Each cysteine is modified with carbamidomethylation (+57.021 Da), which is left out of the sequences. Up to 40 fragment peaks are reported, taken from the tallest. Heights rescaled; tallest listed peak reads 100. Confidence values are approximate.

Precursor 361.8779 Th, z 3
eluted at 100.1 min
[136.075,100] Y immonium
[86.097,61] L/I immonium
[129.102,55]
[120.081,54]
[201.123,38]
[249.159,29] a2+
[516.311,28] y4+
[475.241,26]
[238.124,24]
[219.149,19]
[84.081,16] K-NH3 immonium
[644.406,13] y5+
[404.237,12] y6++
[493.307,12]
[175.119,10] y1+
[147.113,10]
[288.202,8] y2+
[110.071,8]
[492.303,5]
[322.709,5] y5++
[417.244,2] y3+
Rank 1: YIYKVELR, confident, 99%
Calculated mass: 1082.6124 Da
Explained intensity: 53%
Protein match: PepSY domain-containing protein (PP_2345, Q88KE5)
Protein positions: 70-77
Species: Pseudomonas putida
Observed mass: 1082.612 Da

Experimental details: The biological source of the sample is Pseudomonas putida KT2440. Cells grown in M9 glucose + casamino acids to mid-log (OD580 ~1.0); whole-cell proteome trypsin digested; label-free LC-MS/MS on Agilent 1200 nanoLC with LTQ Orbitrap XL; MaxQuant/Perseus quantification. The sample: strain: PaW85 (KT2440 isogenic); material: whole cells; genotype: truA deletion; medium: M9 glucose + casamino acids; time: mid-log phase. Proteolysis was carried out with trypsin. Data were collected on LTQ Orbitrap XL.